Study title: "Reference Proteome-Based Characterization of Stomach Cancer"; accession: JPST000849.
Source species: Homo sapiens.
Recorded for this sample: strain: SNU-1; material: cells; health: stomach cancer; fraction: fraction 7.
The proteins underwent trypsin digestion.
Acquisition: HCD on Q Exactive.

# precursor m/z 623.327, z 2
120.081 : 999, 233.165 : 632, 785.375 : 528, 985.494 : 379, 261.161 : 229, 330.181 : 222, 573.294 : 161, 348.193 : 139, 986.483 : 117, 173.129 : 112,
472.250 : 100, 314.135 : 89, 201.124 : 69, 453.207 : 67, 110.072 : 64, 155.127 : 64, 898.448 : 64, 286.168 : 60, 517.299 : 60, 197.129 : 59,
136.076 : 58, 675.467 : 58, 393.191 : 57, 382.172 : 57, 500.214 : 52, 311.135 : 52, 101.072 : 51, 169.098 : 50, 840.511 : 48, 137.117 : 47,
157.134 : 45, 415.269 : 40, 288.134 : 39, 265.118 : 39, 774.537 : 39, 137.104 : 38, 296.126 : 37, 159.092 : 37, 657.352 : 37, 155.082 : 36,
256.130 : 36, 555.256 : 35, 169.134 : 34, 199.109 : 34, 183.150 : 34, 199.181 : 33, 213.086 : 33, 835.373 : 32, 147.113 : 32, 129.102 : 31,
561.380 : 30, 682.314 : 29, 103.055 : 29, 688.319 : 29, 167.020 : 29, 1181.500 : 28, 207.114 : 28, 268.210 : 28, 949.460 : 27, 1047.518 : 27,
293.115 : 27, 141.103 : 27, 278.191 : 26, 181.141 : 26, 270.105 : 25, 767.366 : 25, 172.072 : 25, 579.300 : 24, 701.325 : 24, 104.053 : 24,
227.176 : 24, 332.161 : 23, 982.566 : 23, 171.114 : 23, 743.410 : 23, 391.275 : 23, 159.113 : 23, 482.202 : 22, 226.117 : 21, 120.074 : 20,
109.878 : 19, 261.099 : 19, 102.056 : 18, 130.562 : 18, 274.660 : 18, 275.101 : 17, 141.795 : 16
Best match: FLSLPDTWMK[Label:13C(6)15N(2)]
Est. probability: 99%
Close rivals: none found
Calculated mass: 1244.6355 Da
Backbone bonds with an ion: 8 of 9
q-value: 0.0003
Neutral mass: 1244.639 Da
Stretches of unproven order: F1-L2
Matched peaks: [(104.053, "imm(M)"), (120.081, "imm(F)"), (137.117, "y1-18"), (155.127, "y1"), (159.092, "imm(W)"), (173.129, "LS-28 internal"), (201.124, "LS internal"), (213.086, "PD internal"), (233.165, "a2"), (261.161, "b2"), (286.168, "y2"), (288.134, "TW internal"), (296.126, "PDT-18 internal"), (314.135, "PDT internal"), (330.181, "b3-18"), (348.193, "b3"), (393.191, "y6^2+"), (472.250, "y3"), (500.214, "PDTW internal"), (573.294, "y4"), (688.319, "y5"), (767.366, "y6-18"), (785.375, "y6"), (985.494, "y8")]